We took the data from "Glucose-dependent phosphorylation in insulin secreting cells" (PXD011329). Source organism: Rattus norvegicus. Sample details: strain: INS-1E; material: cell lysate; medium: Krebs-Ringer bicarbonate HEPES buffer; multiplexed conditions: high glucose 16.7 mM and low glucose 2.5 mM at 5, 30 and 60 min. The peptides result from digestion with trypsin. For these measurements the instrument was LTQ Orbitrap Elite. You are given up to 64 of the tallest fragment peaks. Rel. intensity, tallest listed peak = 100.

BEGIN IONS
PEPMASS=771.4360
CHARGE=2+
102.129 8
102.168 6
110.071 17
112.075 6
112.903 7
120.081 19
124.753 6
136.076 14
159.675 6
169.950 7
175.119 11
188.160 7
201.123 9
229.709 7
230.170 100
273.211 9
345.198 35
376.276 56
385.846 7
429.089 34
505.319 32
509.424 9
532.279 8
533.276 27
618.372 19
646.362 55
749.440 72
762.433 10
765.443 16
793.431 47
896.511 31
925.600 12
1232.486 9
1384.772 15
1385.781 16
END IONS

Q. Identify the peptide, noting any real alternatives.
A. (+229.16)-DTSLFPFEK(+229.16) [0.99]

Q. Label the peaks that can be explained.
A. {"Imm-F": 120.081, "internal SL": 201.123, "whole tag": 230.170, "b1": 345.198, "y1": 376.276, "y2": 505.319, "b3": 533.276, "a4": 618.372, "b4": 646.362, "y4": 749.440, "prec-H2O²⁺": 762.433, "b5": 793.431, "y5": 896.511}

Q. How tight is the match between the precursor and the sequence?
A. Compared with the calculated m/z (771.4344), the error amounts to +2.0 ppm.

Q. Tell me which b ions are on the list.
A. b1, b3, b4 and b5.

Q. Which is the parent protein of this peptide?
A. Large ribosomal subunit protein mL40 (Mrpl40, P83565), residues 165 to 173; number of other genes with the same peptide: 1.